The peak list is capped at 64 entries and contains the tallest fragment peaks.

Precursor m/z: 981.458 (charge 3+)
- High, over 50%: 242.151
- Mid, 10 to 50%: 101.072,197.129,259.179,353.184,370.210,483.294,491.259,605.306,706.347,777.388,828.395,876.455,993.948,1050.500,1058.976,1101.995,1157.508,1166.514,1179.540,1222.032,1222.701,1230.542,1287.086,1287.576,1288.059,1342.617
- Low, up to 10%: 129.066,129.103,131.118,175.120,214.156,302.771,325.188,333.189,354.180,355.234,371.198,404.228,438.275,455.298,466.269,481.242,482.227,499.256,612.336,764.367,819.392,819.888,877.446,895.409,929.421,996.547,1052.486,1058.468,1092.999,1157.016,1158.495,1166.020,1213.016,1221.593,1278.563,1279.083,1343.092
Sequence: GALQIEQSEESDQGKYEC[Propionamide]VATNSAGTR
Confidence in the match: 90%
Chemical formula: C119H192N36O49S | Explained intensity: 77% | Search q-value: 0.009 | Observed mass: 2941.352 Da | Residues whose order the peaks leave open: G1-A2, S11-D12, G14-K15, G25-T26
Peak identities: a2 at 101.072, b2 at 129.066, y1 at 175.120, a3 at 214.156, b3 at 242.151, y3 at 333.189, b4-NH3 at 353.184, LQI internal at 355.234, b4 at 370.210, y4 at 404.228, a5 at 455.298, b5-NH3 at 466.269, b5 at 483.294, y5 at 491.259, QIEQ internal at 499.256, y6 at 605.306, b6 at 612.336, y7 at 706.347, y14 2+ at 764.367, y8 at 777.388, y15-H2O 2+ at 819.392, y15-NH3 2+ at 819.888, y15 2+ at 828.395, y9 at 876.455, y17 2+ at 929.421, y18 2+ at 993.948, y10 at 1050.500, y19 2+ at 1058.468, y19 2+ iso1 at 1058.976, y20 2+ at 1101.995, y21-H2O 2+ at 1157.016, y21-NH3 2+ at 1157.508, y21 2+ at 1166.020, y21 2+ iso1 at 1166.514, y11 at 1179.540, y22-NH3 2+ at 1222.032, y22 2+ at 1230.542, y23-NH3 2+ at 1278.563, y23 2+ at 1287.086, b12 at 1287.576, y12 at 1342.617

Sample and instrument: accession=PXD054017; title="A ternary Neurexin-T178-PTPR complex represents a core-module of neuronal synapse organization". Species in the dataset: Mus musculus and Rattus norvegicus. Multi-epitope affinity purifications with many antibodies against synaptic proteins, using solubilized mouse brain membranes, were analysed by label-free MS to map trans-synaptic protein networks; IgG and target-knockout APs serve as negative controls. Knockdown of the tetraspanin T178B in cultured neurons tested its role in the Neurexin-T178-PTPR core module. The proteins had been digested by trypsin. MS2 fragmentation method: HCD.